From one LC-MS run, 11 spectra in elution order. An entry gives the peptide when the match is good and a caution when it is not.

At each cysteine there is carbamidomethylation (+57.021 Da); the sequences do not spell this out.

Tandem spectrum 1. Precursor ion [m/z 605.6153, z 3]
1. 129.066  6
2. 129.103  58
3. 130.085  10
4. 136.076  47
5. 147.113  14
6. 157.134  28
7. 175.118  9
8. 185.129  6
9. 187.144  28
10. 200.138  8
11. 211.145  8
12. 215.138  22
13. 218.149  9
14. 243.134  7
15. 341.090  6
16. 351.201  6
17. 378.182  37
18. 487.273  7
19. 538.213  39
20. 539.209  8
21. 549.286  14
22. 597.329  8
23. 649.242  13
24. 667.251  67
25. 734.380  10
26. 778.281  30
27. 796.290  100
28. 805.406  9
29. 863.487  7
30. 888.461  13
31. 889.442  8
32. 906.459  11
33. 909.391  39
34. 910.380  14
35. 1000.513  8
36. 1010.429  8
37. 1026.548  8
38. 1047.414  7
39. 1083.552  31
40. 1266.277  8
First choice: LAKEYEATLEECCAK
ID confidence: 99%
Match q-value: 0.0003 | Organism: Bos taurus
Identified fragments:
- 147.113: y1
- 218.149: y2
- 378.182: y3
- 538.213: y4
- 667.251: y5
- 796.290: y6
- 909.391: y7
- 1010.429: y8
- 185.129: b2
- 734.380: b6
- 805.406: b7
- 906.459: b8
- 129.103: y1-18
- 130.085: y1-17
- 200.138: y2-18
- 649.242: y5-18
- 778.281: y6-18
- 888.461: b8-18
- 889.442: b8-17
- 157.134: a2
- 187.144: internal TL-28
- 215.138: internal TL
- 243.134: internal LE
- 136.076: Imm-Y

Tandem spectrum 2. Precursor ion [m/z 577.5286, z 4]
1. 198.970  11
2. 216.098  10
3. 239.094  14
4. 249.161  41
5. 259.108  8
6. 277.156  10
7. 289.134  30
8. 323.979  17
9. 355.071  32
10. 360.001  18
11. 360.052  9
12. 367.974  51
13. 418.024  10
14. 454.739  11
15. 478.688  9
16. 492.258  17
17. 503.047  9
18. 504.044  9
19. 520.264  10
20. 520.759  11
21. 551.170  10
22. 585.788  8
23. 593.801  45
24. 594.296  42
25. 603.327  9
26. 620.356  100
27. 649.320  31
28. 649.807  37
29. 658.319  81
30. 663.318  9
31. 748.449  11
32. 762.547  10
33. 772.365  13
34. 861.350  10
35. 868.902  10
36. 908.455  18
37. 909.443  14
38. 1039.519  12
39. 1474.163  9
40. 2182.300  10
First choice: IYSQSGENIEFMCKPGYRK
ID confidence: 90%
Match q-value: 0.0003
Identified fragments:
- 620.356: y5
- 748.449: y6
- 454.739: y7^2+
- 1039.519: y8
- 520.264: y8^2+
- 593.801: y9^2+
- 658.319: y10^2+
- 277.156: b2
- 603.327: y5-17
- 649.320: y10-18^2+
- 649.807: y10-17^2+
- 249.161: a2
- 216.098: internal SQ
- 289.134: internal CK

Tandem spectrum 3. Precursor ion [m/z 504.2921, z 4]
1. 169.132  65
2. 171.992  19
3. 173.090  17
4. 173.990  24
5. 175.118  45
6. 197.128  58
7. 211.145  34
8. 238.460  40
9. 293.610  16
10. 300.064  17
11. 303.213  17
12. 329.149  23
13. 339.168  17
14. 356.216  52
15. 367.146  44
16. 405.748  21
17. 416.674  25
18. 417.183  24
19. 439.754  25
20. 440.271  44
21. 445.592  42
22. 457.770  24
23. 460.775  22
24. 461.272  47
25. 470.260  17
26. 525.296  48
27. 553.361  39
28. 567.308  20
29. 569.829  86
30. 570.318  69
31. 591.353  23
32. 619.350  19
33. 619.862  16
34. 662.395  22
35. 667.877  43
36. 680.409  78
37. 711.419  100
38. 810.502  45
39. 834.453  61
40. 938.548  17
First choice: IPLPTSAPVAEQVSALHKR
ID confidence: 99%
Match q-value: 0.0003 | Organism: Rattus norvegicus
Identified fragments:
- 175.118: y1
- 303.213: y2
- 440.271: y3
- 553.361: y4
- 711.419: y6
- 356.216: y6^2+
- 810.502: y7
- 405.748: y7^2+
- 938.548: y8
- 569.829: y10^2+
- 619.350: y11^2+
- 667.877: y12^2+
- 445.592: y12^3+
- 211.145: b2
- 680.409: b7
- 460.775: y8-18^2+
- 461.272: y8-17^2+
- 525.296: y9-18^2+
- 591.353: b6-18
- 662.395: b7-18
- 169.132: internal PV-28
- 197.128: internal PV
- 567.308: internal PLPTSA

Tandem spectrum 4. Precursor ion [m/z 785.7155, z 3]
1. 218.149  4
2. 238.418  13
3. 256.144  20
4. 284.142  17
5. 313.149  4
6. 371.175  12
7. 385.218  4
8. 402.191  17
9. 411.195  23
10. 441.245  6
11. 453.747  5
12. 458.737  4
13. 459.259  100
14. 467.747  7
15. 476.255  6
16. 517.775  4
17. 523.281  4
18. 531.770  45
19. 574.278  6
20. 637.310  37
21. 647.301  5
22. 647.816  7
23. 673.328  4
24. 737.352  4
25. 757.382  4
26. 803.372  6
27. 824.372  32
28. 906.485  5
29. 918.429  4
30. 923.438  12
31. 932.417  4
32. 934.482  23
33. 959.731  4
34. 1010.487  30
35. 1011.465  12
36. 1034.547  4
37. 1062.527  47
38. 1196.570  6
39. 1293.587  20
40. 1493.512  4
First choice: DIRHDPSLQPWSVSYDPGSAK
ID confidence: 99%
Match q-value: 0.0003 | Organism: Rattus norvegicus
Identified fragments:
- 218.149: y2
- 459.259: y5
- 574.278: y6
- 737.352: y7
- 824.372: y8
- 923.438: y9
- 1010.487: y10
- 1196.570: y11
- 1293.587: y12
- 647.301: y12^2+
- 385.218: b3
- 637.310: b5
- 411.195: b7^2+
- 934.482: b8
- 467.747: b8^2+
- 1062.527: b9
- 531.770: b9^2+
- 673.328: b11^2+
- 441.245: y5-18
- 803.372: b7-18
- 402.191: b7-18^2+
- 458.737: b8-18^2+
- 757.382: b13-18^2+
- 313.149: internal PGSA
- 523.281: internal PSLQP

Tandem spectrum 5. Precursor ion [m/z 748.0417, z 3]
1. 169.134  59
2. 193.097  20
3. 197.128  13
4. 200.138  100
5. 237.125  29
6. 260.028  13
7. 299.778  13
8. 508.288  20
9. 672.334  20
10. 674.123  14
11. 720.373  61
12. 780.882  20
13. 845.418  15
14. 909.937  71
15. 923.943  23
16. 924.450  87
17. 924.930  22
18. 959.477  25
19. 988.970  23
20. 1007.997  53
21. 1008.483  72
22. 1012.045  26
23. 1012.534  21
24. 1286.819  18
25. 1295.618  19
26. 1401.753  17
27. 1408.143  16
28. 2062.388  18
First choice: NLPVEEAGRLAQEDPDYGLR
ID confidence: 90%
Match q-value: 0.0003 | Organism: Rattus norvegicus
Identified fragments:
- 508.288: y4
- 720.373: y6
- 780.882: y14^2+
- 845.418: y15^2+
- 909.937: y16^2+
- 959.477: y17^2+
- 1007.997: y18^2+
- 672.334: y18^3+
- 200.138: a2
- 169.134: internal PV-28
- 197.128: internal PV

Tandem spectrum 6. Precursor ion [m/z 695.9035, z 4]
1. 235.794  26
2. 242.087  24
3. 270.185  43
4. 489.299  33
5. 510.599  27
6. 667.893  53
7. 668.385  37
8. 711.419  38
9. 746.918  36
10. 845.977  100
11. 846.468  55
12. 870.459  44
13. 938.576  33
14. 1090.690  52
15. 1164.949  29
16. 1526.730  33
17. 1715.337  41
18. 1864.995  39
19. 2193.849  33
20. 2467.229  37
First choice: VGLVQNRIPLPTSAPVAEQVSALHKR
ID confidence: 60%
Lower-ranked matches: something else (40%)
Identified fragments:
- 711.419: y6
- 938.576: y8
- 667.893: y12^2+
- 746.918: y14^2+
- 845.977: y16^2+
- 270.185: b3
- 489.299: b9^2+
- 1090.690: b10

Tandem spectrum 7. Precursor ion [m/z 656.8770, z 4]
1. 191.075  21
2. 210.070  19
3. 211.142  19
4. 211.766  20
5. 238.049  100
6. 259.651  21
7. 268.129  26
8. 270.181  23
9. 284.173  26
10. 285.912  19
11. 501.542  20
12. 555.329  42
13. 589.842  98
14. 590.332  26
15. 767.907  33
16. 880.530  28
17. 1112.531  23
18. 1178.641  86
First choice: VGLVQNRIPLPTSAPVAEQVSALHK
ID confidence: 90%
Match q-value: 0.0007 | Organism: Rattus norvegicus
Identified fragments:
- 284.173: y2
- 555.329: y5
- 1178.641: y11
- 767.907: y15^2+
- 270.181: b3
- 880.530: b8

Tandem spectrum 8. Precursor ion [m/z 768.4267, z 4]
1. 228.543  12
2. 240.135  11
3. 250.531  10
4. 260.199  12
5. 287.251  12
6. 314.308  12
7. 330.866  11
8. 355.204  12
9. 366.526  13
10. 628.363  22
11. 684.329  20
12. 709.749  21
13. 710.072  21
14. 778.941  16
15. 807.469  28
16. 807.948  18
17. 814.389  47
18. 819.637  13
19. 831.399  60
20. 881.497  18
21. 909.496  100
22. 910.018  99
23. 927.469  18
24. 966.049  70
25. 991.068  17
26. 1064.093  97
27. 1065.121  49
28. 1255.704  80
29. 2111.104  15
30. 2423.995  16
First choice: VALNDGNFIPVLGFGTTVPEKVAKDEVIK
ID confidence: 90%
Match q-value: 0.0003 | Organism: Rattus norvegicus
Identified fragments:
- 260.199: y2
- 1255.704: y11
- 628.363: y11^2+
- 778.941: y14^2+
- 807.469: y15^2+
- 909.496: y17^2+
- 966.049: y18^2+
- 1064.093: y20^2+
- 709.749: y20^3+
- 684.329: b7
- 831.399: b8
- 814.389: b8-17
- 927.469: b9-17

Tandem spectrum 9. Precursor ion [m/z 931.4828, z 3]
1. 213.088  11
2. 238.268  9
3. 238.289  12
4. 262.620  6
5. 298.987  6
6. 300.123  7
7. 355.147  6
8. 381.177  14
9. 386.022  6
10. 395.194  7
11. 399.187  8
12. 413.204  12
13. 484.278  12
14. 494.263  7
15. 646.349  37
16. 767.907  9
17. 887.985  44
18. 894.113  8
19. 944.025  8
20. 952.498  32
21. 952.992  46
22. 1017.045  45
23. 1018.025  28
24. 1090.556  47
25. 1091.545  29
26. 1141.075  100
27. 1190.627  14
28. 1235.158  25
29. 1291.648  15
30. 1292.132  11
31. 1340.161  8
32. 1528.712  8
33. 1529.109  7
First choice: LPDSVTFEEGALIEPLSVGIYACRR
ID confidence: 90%
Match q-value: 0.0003 | Organism: Rattus norvegicus
Identified fragments:
- 646.349: y11^2+
- 887.985: y16^2+
- 952.498: y17^2+
- 1017.045: y18^2+
- 1090.556: y19^2+
- 1141.075: y20^2+
- 1190.627: y21^2+
- 1291.648: y23^2+
- 1340.161: y24^2+
- 413.204: b4
- 395.194: b4-18
- 494.263: b5-18
- 213.088: internal PD
- 399.187: internal PDSV
- 952.992: y17^2+ isotope

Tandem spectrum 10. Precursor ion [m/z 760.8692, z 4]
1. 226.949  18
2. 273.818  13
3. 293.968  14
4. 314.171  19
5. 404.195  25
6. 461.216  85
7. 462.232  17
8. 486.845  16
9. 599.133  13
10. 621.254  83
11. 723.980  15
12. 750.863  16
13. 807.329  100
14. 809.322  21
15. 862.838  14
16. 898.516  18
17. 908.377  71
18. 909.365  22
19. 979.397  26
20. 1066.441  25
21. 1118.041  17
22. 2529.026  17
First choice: EAFQEALAAAGDKLVVVDFSATWCGPCK
ID confidence: 90%
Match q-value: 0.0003
Identified fragments:
- 404.195: y3
- 461.216: y4
- 621.254: y5
- 807.329: y6
- 908.377: y7
- 979.397: y8
- 1066.441: y9
- 1118.041: y21-17^2+
- 314.171: internal EAL

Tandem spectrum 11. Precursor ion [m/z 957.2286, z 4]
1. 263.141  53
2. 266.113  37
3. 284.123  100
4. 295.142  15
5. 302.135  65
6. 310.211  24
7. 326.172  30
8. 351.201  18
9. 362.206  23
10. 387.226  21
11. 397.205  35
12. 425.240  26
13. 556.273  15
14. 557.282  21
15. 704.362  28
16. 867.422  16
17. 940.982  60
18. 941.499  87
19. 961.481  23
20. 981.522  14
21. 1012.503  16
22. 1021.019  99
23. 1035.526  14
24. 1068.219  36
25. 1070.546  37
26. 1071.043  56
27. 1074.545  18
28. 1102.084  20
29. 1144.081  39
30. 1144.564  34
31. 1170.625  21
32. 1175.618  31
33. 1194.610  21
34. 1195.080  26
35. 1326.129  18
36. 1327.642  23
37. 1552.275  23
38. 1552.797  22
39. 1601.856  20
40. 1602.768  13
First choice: YVVFFFYPLDFTFVCPTEIIAFSDRAEEFKK
ID confidence: 90%
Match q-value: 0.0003 | Organism: Rattus norvegicus
Identified fragments:
- 1327.642: y11
- 940.982: y16^2+
- 1021.019: y17^2+
- 1070.546: y18^2+
- 1144.081: y19^2+
- 1194.610: y20^2+
- 263.141: b2
- 362.206: b3
- 1012.503: y17-17^2+
- 326.172: internal PLD
- 1071.043: y18^2+ isotope

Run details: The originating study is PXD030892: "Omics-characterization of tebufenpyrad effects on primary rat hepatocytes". The specimen is from Rattus norvegicus. The study examines how the pesticide and mitochondrial complex I inhibitor tebufenpyrad affects liver cells using proteomics. Primary rat hepatocytes were exposed for 24 hours to tebufenpyrad or a DMSO solvent control in triplicate, and both cell lysates and culture media (secretome) were analysed. Cells lysed in IP lysis buffer; media proteins acetone-precipitated; urea denaturation, TCEP reduction, iodoacetamide alkylation, trypsin digestion, C18 tip desalting; LC-MS/MS on Q Exactive. The sample: treatment: vehicle (DMSO); dose: 0 µM (1% DMSO); time: 24 h. Peptides were generated by digestion with trypsin. Instrument used: Q Exactive.